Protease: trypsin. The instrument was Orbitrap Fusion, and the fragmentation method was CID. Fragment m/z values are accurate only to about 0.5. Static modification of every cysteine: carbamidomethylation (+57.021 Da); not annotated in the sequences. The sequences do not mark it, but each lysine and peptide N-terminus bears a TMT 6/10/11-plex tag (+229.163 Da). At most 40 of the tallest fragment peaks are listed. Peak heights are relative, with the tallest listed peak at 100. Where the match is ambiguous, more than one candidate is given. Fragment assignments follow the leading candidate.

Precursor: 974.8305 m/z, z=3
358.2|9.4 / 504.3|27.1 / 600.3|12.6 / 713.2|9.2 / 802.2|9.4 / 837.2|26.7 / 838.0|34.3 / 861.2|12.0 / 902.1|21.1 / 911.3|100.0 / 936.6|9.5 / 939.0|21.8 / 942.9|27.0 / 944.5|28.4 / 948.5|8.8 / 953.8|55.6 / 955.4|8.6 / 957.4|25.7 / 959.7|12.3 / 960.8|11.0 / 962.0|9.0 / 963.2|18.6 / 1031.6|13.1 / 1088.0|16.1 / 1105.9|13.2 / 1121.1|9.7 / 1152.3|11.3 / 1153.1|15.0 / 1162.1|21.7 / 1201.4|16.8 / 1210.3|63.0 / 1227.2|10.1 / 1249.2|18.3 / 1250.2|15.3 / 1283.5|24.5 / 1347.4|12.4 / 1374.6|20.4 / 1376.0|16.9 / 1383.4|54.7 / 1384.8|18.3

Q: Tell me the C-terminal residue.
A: Arginine, written R.

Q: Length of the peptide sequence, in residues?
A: 20 amino acid residues.

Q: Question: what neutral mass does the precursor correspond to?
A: Multiplying (m/z − 1.00728) by 3 gives a neutral mass of 2921.470 Da.

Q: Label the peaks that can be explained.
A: [(504.3, "y4"), (861.2, "y7 +LED"), (1105.9, "y16++"), (1162.1, "y17++ +I"), (1283.5, "y19++ +IE"), (358.2, "b1 +Q"), (600.3, "b3 +IE"), (902.1, "b11++"), (1031.6, "b13++ +CV"), (1088.0, "b14++ +L"), (1210.3, "b16++ +ED"), (1374.6, "b19++ +NSQ"), (1201.4, "b16-H2O++")]

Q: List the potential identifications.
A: QIEITICKNDECVLEDNSQR, very strong, 99%

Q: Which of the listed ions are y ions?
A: y4, y7, y16, y17 and y19.

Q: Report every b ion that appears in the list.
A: b1, b3, b11, b13, b14, b16 and b19.

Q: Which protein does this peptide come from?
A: Microtubule-actin cross-linking factor 1, isoforms 1/2/3/4/5 (MACF1, Q9UPN3), residues 881 to 900.

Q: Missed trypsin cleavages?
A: Uncut after K8; total 1.